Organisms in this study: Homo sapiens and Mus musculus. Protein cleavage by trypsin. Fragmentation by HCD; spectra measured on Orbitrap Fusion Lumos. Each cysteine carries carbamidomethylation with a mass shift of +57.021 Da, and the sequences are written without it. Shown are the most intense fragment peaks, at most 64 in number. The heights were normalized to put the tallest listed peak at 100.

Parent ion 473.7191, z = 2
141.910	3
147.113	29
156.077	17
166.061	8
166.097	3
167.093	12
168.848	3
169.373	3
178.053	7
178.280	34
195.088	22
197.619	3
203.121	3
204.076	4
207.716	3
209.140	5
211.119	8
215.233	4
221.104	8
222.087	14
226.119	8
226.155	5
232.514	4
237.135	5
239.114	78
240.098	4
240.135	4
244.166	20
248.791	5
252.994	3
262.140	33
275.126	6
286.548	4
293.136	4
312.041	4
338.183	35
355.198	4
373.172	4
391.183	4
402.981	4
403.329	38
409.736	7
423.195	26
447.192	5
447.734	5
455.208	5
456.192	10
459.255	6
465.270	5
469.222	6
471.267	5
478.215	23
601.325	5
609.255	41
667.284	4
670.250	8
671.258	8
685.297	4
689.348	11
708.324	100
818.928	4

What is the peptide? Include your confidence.
THVMSEDK (confidence 99%)

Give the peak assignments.
147.11: y1
262.14: y2
391.18: y3
478.22: y4
609.26: y5
708.32: y6
423.20: y7²⁺
239.11: b2
338.18: b3
469.22: b4
685.30: b6
373.17: y3-H2O
221.10: b2-H2O
667.28: b6-H2O
211.12: a2
209.14: int. HV-CO
237.14: int. HV
447.19: int. VMSE
455.21: int. HVMS

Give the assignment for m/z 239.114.
m/z 239.114 is labelled b2, which refers to the first 2 residues (TH), charge 1+.